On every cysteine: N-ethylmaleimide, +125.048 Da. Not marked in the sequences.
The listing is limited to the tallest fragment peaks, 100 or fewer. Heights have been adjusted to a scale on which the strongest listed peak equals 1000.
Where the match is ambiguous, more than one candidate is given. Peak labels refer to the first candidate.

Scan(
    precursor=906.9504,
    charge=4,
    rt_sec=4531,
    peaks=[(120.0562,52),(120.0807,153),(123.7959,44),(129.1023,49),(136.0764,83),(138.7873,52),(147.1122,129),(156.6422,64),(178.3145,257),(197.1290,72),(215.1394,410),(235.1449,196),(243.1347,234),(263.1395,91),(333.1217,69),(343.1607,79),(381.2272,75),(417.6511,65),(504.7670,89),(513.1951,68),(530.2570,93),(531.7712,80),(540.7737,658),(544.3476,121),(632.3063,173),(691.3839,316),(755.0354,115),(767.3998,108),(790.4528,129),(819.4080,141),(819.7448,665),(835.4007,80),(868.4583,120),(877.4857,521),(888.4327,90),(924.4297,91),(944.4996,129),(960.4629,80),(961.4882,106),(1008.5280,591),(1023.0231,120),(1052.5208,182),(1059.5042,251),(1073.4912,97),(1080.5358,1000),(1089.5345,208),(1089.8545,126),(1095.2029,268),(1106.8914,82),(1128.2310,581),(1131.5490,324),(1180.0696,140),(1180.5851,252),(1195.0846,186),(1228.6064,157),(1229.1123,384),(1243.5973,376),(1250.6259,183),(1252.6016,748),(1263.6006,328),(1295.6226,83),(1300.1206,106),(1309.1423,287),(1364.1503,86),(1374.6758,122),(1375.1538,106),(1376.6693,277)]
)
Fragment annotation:
* 147.1122 = y1 +K
* 544.3476 = y5
* 691.3839 = y6 +M[+15.9949]
* 790.4528 = y7 +V
* 877.4857 = y8 +S
* 1008.5280 = y9 +M
* 504.7670 = y9++
* 1023.0231 = y19++
* 1295.6226 = y24++
* 1364.1503 = y25++ +H
* 1052.5208 = y29+++
* 1095.2029 = y30+++ +Q
* 1128.2310 = y31+++ +V
* 243.1347 = b2 +EI
* 961.4882 = b17++
* 1195.0846 = b22++
* 1252.6016 = b23++ +D
* 835.4007 = b23+++
* 1309.1423 = b24++ +I
* 1374.6758 = b25++ +M
* 129.1023 = y1-H2O
* 1229.1123 = y23-H2O++
* 767.3998 = b7-H2O
* 1243.5973 = b23-H2O++
* 215.1394 = a2
* 333.1217 = int. M[+15.9949]GQ
* 343.1607 = int. VQD
Match: EIVQDVTLHDLDMANARPQGGQDIMSVM[+15.9949]GQLVK
Chance of being right: 0.99
Chemical formula: C152H254N44O52S3
Monoisotopic mass: 3623.7746 Da
Precursor error: -0.6 ppm
Cleavages seen: 15 of 32
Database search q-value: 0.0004
Neutral mass: 3623.772 Da

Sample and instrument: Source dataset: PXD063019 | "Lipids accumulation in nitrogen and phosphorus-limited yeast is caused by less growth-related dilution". The study's record names Yarrowia lipolytica and Rhodotorula toruloides. Sample details: strain: IFO0880; material: cells; method: label-free data-dependent acquisition, Orbitrap Fusion Lumos. Digestion enzyme: trypsin. Ion dissociation was performed by HCD.